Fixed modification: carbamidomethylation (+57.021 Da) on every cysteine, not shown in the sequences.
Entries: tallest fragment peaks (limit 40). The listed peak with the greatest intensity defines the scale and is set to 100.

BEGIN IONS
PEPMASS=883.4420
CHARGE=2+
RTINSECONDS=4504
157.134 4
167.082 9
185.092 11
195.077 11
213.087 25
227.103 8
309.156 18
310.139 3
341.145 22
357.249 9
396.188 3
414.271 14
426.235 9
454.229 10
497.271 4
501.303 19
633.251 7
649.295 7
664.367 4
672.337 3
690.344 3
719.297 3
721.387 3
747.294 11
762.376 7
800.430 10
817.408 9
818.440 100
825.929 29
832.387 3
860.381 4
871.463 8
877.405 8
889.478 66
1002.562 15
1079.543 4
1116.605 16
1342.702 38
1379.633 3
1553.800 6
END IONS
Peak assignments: 185.092 = a2, 195.077 = b2-H2O, 213.087 = b2, 227.103 = int. PE, 309.156 = int. PPN, 310.139 = b3, 341.145 = int. NPE, 357.249 = y3, 414.271 = y4, 454.229 = int. PENI, 501.303 = y5, 633.251 = b6-NH3, 649.295 = int. PPNPEN, 664.367 = y6, 721.387 = y7, 747.294 = b7-NH3, 800.430 = y8-H2O, 817.408 = y16-NH3++, 818.440 = y8, 825.929 = y16++, 860.381 = b8-NH3, 871.463 = y9-H2O, 877.405 = b8, 889.478 = y9, 1002.562 = y10, 1116.605 = y11, 1342.702 = y13, 1553.800 = y15
First choice: [Formyl]-SPPNPENIAPGYSGPLK - 70% / S[Formyl]PPNPENIAPGYSGPLK - 15%
Source protein: Myozenin-2 (Myoz2, Q9JJW5)
Observed mass: 1764.869 Da

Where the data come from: The biological source of the sample is Mus musculus. The sample: material: soleus muscle fiber sarcoplasm, laser-microdissected; extract: tryptic digest. The digesting enzyme was trypsin. Instrument: Q Exactive.